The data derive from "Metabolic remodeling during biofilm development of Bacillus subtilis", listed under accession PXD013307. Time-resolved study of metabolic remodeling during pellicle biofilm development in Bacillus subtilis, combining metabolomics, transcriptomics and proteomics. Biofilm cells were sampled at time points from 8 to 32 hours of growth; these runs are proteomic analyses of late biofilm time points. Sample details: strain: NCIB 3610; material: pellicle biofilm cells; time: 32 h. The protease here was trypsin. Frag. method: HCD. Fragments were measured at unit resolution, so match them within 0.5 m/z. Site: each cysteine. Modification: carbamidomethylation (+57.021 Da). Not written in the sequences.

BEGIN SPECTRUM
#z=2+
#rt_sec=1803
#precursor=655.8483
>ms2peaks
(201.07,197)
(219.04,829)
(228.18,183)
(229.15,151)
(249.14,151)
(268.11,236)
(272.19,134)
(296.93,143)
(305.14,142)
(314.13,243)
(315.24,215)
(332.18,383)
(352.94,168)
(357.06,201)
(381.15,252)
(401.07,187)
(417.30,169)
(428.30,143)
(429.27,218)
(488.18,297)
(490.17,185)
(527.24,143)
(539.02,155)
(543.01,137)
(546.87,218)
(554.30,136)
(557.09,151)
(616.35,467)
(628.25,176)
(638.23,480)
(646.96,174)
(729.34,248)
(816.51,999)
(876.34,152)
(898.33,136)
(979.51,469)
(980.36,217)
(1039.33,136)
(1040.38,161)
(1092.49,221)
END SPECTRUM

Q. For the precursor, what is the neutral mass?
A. The calculation (m/z − 1.00728) × 2 returns 1309.682 Da.

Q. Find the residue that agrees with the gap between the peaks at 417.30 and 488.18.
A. The gap comes to 70.88. The residue that fits is alanine (A), residue mass 71.04.

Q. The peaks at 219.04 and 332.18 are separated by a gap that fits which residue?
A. For a gap of 113.14, the match is leucine or isoleucine (L/I), with residue mass 113.08.

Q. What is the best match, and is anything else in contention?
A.
1) SMLYSLQAGGKR | near certain, 99%

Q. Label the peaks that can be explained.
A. 417.30 y4+, 488.18 y5+, 616.35 y6+, 729.34 y7+, 816.51 y8+, 979.51 y9+, 490.17 y9++, 1092.49 y10+, 546.87 y10++, 219.04 b2+, 332.18 b3+, 201.07 b2-H2O+, 314.13 b3-H2O+, 876.34 b8-H2O+, 554.30 a5+, 646.96 prec-H2O++, 980.36 y9+ isotope

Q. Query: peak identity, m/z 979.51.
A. What appears at m/z 979.51 is y9+, namely the last 9 residues (YSLQAGGKR), charge 1+.

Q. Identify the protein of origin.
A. Farnesyl diphosphate synthase (ispA, P54383), residues 36 to 47.

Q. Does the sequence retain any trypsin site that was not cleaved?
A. 1 altogether: after K11.